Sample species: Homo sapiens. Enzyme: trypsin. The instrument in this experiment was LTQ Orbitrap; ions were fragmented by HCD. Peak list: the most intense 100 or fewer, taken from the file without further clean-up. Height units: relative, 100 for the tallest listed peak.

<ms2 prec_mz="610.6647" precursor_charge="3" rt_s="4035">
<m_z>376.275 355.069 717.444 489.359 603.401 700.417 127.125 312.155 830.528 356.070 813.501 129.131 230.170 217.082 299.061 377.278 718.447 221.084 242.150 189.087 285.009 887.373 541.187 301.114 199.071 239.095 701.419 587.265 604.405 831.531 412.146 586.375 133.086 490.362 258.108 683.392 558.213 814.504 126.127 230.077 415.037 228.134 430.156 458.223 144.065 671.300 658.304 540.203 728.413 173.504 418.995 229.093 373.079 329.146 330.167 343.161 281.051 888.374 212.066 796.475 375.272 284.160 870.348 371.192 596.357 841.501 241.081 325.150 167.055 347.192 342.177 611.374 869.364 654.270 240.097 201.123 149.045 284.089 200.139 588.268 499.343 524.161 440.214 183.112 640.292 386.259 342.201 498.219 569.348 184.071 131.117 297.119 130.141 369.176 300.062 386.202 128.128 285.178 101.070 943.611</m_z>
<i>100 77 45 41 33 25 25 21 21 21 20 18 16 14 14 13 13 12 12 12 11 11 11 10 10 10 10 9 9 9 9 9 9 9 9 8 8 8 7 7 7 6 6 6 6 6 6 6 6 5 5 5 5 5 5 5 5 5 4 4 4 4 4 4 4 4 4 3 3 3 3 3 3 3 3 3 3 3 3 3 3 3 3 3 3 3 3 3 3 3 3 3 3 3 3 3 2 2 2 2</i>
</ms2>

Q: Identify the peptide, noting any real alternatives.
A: DTLQEANDILNNLK[TMT6plex] [99%]

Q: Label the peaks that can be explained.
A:
376.275 → y1 +K[TMT6plex]
489.359 → y2 +L
603.401 → y3 +N
717.444 → y4 +N
830.528 → y5 +L
943.611 → y6 +I
217.082 → b2 +DT
330.167 → b3 +L
458.223 → b4 +Q
587.265 → b5 +E
658.304 → b6 +A
887.373 → b8 +ND
586.375 → y3-NH3
700.417 → y4-NH3
813.501 → y5-NH3
199.071 → b2-H2O
312.155 → b3-H2O
440.214 → b4-H2O
640.292 → b6-H2O
869.364 → b8-H2O
870.348 → b8-NH3
189.087 → a2
200.139 → internal LN-CO
228.134 → internal LN
229.093 → internal NN
230.077 → internal ND
240.097 → internal QE-H2O
242.150 → internal LQ
258.108 → internal QE
301.114 → internal AND
329.146 → internal QEA
342.177 → internal LNN
342.201 → internal DIL
343.161 → internal NDI
371.192 → internal LQE
430.156 → internal EAND
101.070 → immonium Q
230.170 → cleaved tag
126.127 → reporter
127.125 → reporter
128.128 → reporter
129.131 → reporter
130.141 → reporter
377.278 → y1 M+1
490.362 → y2 M+1
588.268 → b5 M+1
604.405 → y3 M+1
701.419 → y4-NH3 M+1
718.447 → y4 M+1
814.504 → y5-NH3 M+1
831.531 → y5 M+1
888.374 → b8 M+1

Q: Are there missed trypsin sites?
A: There are none.

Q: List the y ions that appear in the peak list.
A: y1, y2, y3, y4, y5 and y6.

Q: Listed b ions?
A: b2, b3, b4, b5, b6 and b8.